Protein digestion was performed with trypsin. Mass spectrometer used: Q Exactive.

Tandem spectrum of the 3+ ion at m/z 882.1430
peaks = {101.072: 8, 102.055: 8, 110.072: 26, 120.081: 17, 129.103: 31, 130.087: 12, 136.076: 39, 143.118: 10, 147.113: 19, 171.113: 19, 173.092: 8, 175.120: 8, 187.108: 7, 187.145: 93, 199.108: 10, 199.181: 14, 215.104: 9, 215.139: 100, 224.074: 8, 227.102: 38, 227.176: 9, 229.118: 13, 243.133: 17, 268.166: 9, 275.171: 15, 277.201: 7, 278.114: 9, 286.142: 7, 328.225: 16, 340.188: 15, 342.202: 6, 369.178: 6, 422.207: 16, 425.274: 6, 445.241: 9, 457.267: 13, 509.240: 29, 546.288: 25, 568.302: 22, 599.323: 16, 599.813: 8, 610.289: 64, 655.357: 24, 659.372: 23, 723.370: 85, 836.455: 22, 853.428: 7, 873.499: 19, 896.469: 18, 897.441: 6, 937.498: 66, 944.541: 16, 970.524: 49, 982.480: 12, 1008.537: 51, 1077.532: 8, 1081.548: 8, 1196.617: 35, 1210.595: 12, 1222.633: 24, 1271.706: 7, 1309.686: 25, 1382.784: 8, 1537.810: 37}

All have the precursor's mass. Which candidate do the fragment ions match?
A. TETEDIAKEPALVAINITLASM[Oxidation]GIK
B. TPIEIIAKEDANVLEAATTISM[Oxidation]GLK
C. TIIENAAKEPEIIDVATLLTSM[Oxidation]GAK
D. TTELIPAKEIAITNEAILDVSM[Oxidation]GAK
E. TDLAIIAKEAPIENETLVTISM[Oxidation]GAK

Best fit: C
Matched b and y fragment ions: 3 for A, 4 for B, 18 for C, 5 for D and 5 for E.

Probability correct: 99%
Peak annotations: imm E (102.055); y(1)-H2O (129.103); y(1)-NH3 (130.087); internal-VA-CO (143.118); y(1) (147.113); internal-VA (171.113); internal-AT (173.092); internal-DV-CO (187.108); a(2) (187.145); internal-EP-CO (199.108); internal-II-CO (199.181); internal-DV (215.104); b(2) (215.139); internal-EP (227.102); internal-II (227.176); internal-ID (229.118); internal-IE (243.133); y(3) (275.171); internal-DVA (286.142); b(3) (328.225); internal-PEI (340.188); internal-IID (342.202); y(4) (422.207); y(5)-CH4SO (445.241); b(4) (457.267); y(5) (509.240); y(6)-CH4SO (546.288); internal-PEIID (568.302); y(6) (610.289); b(12)++ (655.357); y(7)-CH4SO (659.372); y(7) (723.370); y(8) (836.455); y(9)-CH4SO (873.499); b(17)-NH3++ (896.469); y(9) (937.498); y(10)-CH4SO (944.541); b(9) (970.524); y(10) (1008.537); b(11) (1196.617); y(12) (1222.633); b(12) (1309.686); b(14) (1537.810)